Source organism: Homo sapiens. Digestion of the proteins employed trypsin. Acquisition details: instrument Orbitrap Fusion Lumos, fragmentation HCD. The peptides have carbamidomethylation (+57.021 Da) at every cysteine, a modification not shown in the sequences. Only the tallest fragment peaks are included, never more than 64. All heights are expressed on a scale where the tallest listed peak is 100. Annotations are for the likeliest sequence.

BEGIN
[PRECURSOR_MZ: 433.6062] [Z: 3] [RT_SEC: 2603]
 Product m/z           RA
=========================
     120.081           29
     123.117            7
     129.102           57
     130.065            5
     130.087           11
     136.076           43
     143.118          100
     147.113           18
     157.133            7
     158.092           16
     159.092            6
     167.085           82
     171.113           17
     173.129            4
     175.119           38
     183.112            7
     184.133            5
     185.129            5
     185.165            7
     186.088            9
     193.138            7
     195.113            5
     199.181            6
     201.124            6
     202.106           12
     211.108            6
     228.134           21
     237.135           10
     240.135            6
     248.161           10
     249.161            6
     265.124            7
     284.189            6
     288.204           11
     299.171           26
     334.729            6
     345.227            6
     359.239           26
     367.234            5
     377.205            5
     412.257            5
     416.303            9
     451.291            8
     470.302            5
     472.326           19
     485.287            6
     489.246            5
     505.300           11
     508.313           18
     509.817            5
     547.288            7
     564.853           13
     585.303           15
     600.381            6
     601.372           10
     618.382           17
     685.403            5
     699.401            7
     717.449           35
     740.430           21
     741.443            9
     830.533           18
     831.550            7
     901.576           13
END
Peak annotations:
mz,ion
147.113,y1
248.161,y2
377.205,y3
505.300,y4
618.382,y5
717.449,y6
830.533,y7
901.576,y8
451.291,y8(2+)
508.313,y9(2+)
564.853,y10(2+)
171.113,b2
129.102,y1-H2O
130.087,y1-NH3
143.118,a2
299.171,int LNA
412.257,int LLNA
470.302,int VIKE
Best match: GLLNAIVIKETK (firm)
Modified residues: none | Theoretical neutral mass: 1297.7969 Da | Explained intensity: 41% | Backbone bonds with an ion: 10 of 11 | Source protein: Ornithine aminotransferase, mitochondrial (OAT, P04181) | Location: 375-386 | Species: Homo sapiens | Measured neutral mass: 1297.797 Da | Residues whose order the peaks leave open: G1-L2